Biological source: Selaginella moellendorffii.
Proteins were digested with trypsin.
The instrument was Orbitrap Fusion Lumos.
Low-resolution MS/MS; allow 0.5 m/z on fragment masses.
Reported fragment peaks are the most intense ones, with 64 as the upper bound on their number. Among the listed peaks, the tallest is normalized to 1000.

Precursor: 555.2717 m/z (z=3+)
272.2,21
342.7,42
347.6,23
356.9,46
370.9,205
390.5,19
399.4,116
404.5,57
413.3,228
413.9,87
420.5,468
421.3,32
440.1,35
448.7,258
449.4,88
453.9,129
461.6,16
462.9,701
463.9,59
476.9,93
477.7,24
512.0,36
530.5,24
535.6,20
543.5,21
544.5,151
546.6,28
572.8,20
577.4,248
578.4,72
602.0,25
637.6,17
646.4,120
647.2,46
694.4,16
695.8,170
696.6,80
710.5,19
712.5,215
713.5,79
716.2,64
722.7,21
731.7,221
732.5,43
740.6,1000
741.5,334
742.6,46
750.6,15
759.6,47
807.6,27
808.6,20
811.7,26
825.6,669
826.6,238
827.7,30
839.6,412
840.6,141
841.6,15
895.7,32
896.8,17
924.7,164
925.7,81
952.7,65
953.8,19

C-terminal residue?
It is lysine (K).

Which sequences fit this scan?
DSGMHALIVYDDLSK
Assignment confidence: confident

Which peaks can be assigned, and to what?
[(740.6, "y6"), (462.9, "b9^2"), (825.6, "b8"), (420.5, "y7^2"), (839.6, "y7"), (741.5, "y6 13C"), (577.4, "y5"), (826.6, "b8 13C"), (413.3, "b8^2"), (731.7, "y13^2"), (712.5, "b7"), (370.9, "y6^2"), (924.7, "b9"), (544.5, "b10^2"), (840.6, "y7 13C"), (453.9, "b9-H2O^2"), (476.9, "y8^2"), (925.7, "b9 13C"), (713.5, "b7 13C"), (578.4, "y5 13C"), (952.7, "y8"), (716.2, "b13^2"), (759.6, "b14^2"), (356.9, "b7^2"), (602.0, "b11^2"), (953.8, "y8 13C")]

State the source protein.
ATP synthase subunit alpha (atp1, F2YIA2), residues 262 to 276.